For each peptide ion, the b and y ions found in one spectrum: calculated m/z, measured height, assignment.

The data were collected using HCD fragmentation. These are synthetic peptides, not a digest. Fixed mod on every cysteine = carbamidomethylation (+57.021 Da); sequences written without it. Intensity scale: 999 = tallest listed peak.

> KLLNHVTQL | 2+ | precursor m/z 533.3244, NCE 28
132.102/61 [y1]|242.186/66 [b2]
260.160/323 [y2]|303.690/26 [b5++]
353.224/86 [b6++]|355.270/84 [b3]
361.208/307 [y3]|403.748/194 [b7++]
460.277/43 [y4]|467.777/999 [b8++]
469.313/45 [b4]|597.336/122 [y5]
606.372/209 [b5]|705.441/611 [b6]
711.378/134 [y6]|806.488/578 [b7]
824.462/275 [y7]|934.547/105 [b8]
937.547/226 [y8]

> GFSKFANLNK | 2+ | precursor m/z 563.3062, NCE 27
147.113/292 [y1]|205.097/295 [b2]
261.156/347 [y2]|292.129/132 [b3]
374.240/110 [y3]|376.690/9 [b7++]
417.745/257 [y7++]|420.224/89 [b4]
433.232/5 [b8++]|461.261/879 [y8++]
488.283/162 [y4]|490.253/17 [b9++]
534.795/148 [y9++]|559.320/434 [y5]
567.293/155 [b5]|638.330/154 [b6]
706.388/999 [y6]|752.373/165 [b7]
834.483/219 [y7]|865.457/223 [b8]
921.515/446 [y8]|979.500/132 [b9]

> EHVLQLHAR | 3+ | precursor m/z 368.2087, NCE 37
175.119/766 [y1]|192.111/462 [y3++]
246.156/999 [y2]|267.109/635 [b2]
366.177/639 [b3]|369.224/21 [y6++]
383.215/961 [y3]|496.299/506 [y4]
624.358/448 [y5]|720.404/32 [b6]
737.442/241 [y6]

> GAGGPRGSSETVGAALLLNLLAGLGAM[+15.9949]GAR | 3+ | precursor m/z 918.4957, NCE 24
175.119/85 [y1]|246.156/27 [y2]
303.178/143 [y3]|450.213/113 [y4]
521.250/221 [y5]|523.295/17 [y11++]
528.757/11 [b12++]|557.268/19 [b13++]
578.271/688 [y6]|580.316/19 [y12++]
592.786/112 [b14++]|628.305/403 [b15++]
636.858/43 [y13++]|684.847/623 [b16++]
691.356/191 [y7]|693.400/32 [y14++]
741.389/673 [b17++]|748.377/999 [y8]
749.942/20 [y15++]|797.931/339 [b18++]
819.414/887 [y9]|854.952/455 [b19++]
911.495/679 [b20++]|932.498/409 [y10]
968.037/277 [b21++]|1003.555/290 [b22++]
1032.066/113 [b23++]|1045.582/343 [y11]
1056.507/58 [b12]|1088.608/130 [b24++]
1117.119/53 [b25++]|1152.637/25 [b26++]
1159.625/324 [y12]|1184.565/45 [b14]
1226.155/33 [b27++]|1254.666/21 [b28++]
1272.709/124 [y13]|1284.700/22 [y27++]
1368.687/67 [b16]|1385.793/31 [y14]
1481.771/50 [b17]|1594.855/25 [b18]

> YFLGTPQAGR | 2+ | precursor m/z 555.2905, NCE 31
175.119/23 [y1]|232.140/19 [y2]
264.648/73 [y5++]|303.178/30 [y3]
311.139/531 [b2]|315.172/27 [y6++]
400.225/5 [y8++]|424.223/20 [b3]
431.236/20 [y4]|473.759/6 [y9++]
481.245/11 [b4]|528.289/559 [y5]
582.292/6 [b5]|629.337/110 [y6]
686.358/839 [y7]|799.442/999 [y8]
946.510/94 [y9]